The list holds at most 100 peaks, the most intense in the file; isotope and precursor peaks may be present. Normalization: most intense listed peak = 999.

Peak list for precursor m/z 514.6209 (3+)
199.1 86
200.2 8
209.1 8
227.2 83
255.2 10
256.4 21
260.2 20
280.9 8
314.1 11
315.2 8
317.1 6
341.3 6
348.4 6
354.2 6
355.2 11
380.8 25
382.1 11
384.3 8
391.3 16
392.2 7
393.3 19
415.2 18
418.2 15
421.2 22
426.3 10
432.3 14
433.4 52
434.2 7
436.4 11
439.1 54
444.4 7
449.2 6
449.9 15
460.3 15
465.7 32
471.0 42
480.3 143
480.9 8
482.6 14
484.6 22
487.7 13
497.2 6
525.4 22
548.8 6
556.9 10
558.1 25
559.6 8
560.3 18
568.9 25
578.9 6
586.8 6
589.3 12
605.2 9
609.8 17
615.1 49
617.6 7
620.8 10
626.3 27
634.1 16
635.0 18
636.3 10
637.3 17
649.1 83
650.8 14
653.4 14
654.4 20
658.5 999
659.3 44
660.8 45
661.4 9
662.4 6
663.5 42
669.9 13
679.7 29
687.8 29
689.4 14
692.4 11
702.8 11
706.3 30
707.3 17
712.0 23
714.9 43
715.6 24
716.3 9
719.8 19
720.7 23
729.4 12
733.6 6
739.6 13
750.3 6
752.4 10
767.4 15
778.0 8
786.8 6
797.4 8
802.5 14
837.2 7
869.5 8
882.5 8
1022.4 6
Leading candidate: ILDKVGINYWLAH
Posterior probability: 0.80
Interpreted peaks: y11++ or b11++ at 658.5, a2 at 199.1, b11-H2O++ or y11-H2O++ at 649.1, b2 or y2 at 227.2, y12++ at 714.9, b6 at 626.3

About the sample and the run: Species of origin: Homo sapiens. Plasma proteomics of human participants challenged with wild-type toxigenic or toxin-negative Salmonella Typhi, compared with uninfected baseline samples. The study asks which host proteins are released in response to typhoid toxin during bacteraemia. Experimental condition: material: blood plasma, immunodepleted of 14 abundant proteins. Protease for the digest: trypsin. Mass spectrometer LTQ Orbitrap Elite, fragmentation CID. Fragment masses are of low resolution, good to about 0.5 m/z.